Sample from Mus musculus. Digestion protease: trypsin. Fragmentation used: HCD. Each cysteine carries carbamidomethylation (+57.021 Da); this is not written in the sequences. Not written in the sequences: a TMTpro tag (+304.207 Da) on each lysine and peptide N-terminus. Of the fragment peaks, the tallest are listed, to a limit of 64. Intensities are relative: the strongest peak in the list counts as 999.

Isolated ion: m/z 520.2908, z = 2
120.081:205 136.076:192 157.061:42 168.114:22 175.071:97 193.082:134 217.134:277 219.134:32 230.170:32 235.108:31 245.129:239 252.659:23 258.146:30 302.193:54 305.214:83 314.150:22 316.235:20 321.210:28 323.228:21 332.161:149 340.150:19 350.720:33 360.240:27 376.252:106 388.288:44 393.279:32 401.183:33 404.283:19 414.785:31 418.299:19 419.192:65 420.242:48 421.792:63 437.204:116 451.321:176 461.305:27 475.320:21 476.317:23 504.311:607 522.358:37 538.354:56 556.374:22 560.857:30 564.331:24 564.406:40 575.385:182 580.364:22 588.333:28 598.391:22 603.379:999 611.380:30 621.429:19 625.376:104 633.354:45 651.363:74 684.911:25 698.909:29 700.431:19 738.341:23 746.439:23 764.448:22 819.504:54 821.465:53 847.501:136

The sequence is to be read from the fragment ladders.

Neutral mass 1038.567 Da (precursor m/z 520.2908, 2+).

y series from the C-terminal end, starting value H2O + H+ (19.018):
y2 193.082: +174.064 = possibly S + S
y3 340.150: +147.068 = F
y4 437.204: +97.054 = P
What is left from the last y ion to MH+: 602.37 = an unread stretch

From a start of one proton (1.007), the b ions read from the N-terminal end:
b1 376.252: +375.245 = A with the terminal +304.21
b2 504.311: +128.059 = Q
b3 603.379: +99.068 = V
b4 700.431: +97.052 = P
b5 847.501: +147.070 = F
The last b ion falls 174.06 short of MH+ minus water, which corresponds to possibly S + S

Result: AQVPF(174.064 Da), incomplete where a mass is shown.

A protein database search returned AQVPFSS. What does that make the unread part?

174.064 = SS (calculated 174.064)
Whole peptide: calculated 1038.567 Da, measured 1038.567.

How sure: 95%
Fragment ions:
b3 603.38
b2 504.31
internal PF-CO 217.13
internal PF 245.13
immonium F 120.08
a3 575.39
internal PFS 332.16
b5 847.50
y2 193.08
y4 437.20
b1 376.25
y2-H2O 175.07
whole tag 305.21
y4-H2O 419.19
a5 819.50
internal FS 235.11
a2 476.32
internal PFS-H2O 314.15
y3 340.15
b4 700.43